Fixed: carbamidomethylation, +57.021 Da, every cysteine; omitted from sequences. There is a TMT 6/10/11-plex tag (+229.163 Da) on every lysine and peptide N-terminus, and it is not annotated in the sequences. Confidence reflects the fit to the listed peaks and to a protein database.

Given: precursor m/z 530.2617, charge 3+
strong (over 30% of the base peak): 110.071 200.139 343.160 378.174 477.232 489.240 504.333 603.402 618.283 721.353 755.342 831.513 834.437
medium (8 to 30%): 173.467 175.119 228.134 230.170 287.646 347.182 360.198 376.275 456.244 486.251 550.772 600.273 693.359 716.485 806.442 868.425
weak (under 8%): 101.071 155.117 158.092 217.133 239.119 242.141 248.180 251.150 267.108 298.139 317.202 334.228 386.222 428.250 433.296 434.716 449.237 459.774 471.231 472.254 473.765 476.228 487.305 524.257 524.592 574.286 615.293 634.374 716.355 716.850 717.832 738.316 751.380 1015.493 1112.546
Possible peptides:
1) SCPFLHEEGQR [0.99]
Modifications: only the fixed ones | Theoretical neutral mass: 1587.7667 Da | Precursor mass error: -2.1 ppm | Explained intensity: 63% | Bonds covered: 9 of 10 | Species: Chaetomium thermophilum | Precursor neutral mass: 1587.763 Da
Annotation: y(1) (175.12); y(3) (360.20); y(4) (489.24); y(5) (618.28); y(6) (755.34); y(6)^2 (378.17); y(7) (868.43); y(7)^2 (434.72); y(8) (1015.49); y(9) (1112.55); b(1) (317.20); b(2) (477.23); b(3) (574.29); b(4) (721.35); b(5) (834.44); b(6)^2 (486.25); b(7)^2 (550.77); b(8)^2 (615.29); y(1)-NH3 (158.09); y(4)-H2O (471.23); y(5)-H2O (600.27); y(6)-NH3 (738.32); a(2) (449.24); a(4) (693.36); a(5) (806.44); prec-H2O^3 (524.26); int LH (251.15); int HE (267.11); imm. Q (101.07); imm. H (110.07); tag ion (230.17); prec-H2O^3+i (524.59)

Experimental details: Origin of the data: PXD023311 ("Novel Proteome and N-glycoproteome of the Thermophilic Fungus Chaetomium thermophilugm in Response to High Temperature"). The sample material stems from Thermochaetoides thermophila. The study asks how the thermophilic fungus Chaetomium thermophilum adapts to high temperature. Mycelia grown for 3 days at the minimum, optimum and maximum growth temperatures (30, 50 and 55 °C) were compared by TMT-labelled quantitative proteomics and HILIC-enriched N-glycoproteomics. The sample: strain: CGMCC 3.17990; material: mycelium; medium: CCM medium; time: 3 days growth; temperature: 30, 50 and 55 °C mixed in one TMT set; fraction: 11. The digesting enzyme was trypsin. MS instrument: Q Exactive Plus | fragmentation: HCD.